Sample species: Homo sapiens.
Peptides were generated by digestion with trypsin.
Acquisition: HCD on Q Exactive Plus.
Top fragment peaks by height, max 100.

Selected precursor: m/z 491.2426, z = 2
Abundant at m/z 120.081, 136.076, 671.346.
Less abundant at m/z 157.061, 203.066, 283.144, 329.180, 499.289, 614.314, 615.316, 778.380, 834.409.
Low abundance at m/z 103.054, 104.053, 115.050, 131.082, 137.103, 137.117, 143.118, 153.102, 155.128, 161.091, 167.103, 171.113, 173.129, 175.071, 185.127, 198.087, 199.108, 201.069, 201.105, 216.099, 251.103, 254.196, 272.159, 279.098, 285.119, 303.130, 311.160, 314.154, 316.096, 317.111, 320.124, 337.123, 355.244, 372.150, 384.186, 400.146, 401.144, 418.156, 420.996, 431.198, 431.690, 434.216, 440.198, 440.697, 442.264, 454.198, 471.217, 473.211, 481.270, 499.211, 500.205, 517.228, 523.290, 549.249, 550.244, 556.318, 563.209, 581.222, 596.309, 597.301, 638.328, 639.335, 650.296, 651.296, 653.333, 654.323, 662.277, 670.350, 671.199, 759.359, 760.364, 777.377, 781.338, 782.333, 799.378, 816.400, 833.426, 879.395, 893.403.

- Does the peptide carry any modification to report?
  Yes, a heavy SILAC label on K8.

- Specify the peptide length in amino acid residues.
  Number of residues: 8.

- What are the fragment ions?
  m/z 120.081: immonium F
m/z 136.076: immonium Y
m/z 671.346: y6
m/z 283.144: a2
m/z 834.409: y7
m/z 203.066: internal DS
m/z 175.071: internal DS-CO
m/z 556.318: y5
m/z 418.156: internal DSNT
m/z 155.128: y1
m/z 251.103: internal YD-CO
m/z 279.098: internal YD
m/z 254.196: y2
m/z 355.244: y3
m/z 653.333: y6-H2O
m/z 137.117: y1-H2O
m/z 285.119: internal SNT-H2O
m/z 303.130: internal SNT
m/z 816.400: y7-H2O
m/z 654.323: y6-NH3
m/z 317.111: internal DSN
m/z 216.099: internal NT
m/z 198.087: internal NT-H2O

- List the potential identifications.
  * FYDSNTVK[+8.0142], confident, 99%

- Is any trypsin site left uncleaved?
  None.